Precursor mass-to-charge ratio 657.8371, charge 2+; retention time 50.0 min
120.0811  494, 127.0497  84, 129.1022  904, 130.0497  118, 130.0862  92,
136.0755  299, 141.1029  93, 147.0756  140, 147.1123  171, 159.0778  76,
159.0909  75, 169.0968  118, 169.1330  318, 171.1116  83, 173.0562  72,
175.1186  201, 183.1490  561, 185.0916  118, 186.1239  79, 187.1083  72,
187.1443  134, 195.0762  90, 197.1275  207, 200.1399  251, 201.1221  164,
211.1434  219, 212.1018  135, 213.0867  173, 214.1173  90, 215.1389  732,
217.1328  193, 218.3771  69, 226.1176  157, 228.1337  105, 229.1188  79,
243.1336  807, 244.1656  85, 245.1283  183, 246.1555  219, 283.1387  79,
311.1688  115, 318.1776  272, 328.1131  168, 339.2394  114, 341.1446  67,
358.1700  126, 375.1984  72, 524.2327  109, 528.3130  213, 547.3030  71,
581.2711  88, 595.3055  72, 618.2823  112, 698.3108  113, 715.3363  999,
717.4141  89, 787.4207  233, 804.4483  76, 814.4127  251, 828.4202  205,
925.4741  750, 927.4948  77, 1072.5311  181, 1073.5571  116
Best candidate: IEFPLPNEEAR (confidence 99%)
Error: -1.5 ppm
Share of listed intensity explained: 39%
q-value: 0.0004
Precursor neutral mass: 1313.660 Da
Assigned peaks: imm. F (120.0811) | y1+ (175.1186) | a2+ (215.1389) | b2+ (243.1336) | y2+ (246.1555) | internal PNE (341.1446) | y6++ (358.1700) | y3+ (375.1984) | y5+ (618.2823) | y6-NH3+ (698.3108) | y6+ (715.3363) | y7+ (828.4202) | y8+ (925.4741) | y9+ (1072.5311)

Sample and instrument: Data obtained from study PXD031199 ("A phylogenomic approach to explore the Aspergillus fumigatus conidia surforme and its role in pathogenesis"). Sample conditions: material: conidial surface peptides (trypsin shaving); medium: potato dextrose agar. Digestion: trypsin. Instrument = Q Exactive HF.